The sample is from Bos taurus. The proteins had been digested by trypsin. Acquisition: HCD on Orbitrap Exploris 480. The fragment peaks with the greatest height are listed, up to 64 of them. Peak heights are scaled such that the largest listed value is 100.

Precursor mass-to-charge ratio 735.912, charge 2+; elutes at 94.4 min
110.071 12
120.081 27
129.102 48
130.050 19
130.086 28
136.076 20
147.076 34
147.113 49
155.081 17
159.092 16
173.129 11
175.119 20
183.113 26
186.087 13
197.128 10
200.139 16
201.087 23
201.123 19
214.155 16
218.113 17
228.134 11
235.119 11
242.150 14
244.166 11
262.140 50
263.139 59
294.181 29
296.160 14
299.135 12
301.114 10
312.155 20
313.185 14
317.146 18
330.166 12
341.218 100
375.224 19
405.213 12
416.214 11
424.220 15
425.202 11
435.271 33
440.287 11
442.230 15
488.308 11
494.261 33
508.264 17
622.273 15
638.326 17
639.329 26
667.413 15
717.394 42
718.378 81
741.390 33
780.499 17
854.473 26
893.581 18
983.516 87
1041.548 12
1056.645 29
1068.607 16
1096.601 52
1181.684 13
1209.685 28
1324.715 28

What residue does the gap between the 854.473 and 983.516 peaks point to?
The observed gap, 129.043, agrees with the residue mass of glutamate (E), 129.043.

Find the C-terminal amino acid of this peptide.
Lysine (K).

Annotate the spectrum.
[(983.52, "b8"), (1096.60, "b9"), (262.14, "y2"), (147.11, "y1"), (129.10, "y1-H2O"), (741.39, "b6"), (130.09, "y1-NH3"), (1209.69, "b10"), (1324.72, "b11"), (854.47, "b7"), (375.22, "y3"), (1068.61, "a9"), (200.14, "a2"), (1181.68, "a10"), (488.31, "y4"), (228.13, "b2")]

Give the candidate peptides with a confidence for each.
NIRIEDIELLDK
Est. probability: 99%
Lower-ranked matches: none found

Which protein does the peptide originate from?
Prominin-1 (E9LZ03), residues 602 to 613 (other genes whose proteins hold it: 1).

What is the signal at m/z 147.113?
Identity of m/z 147.113: y1 - the last residue (K), charge 1+.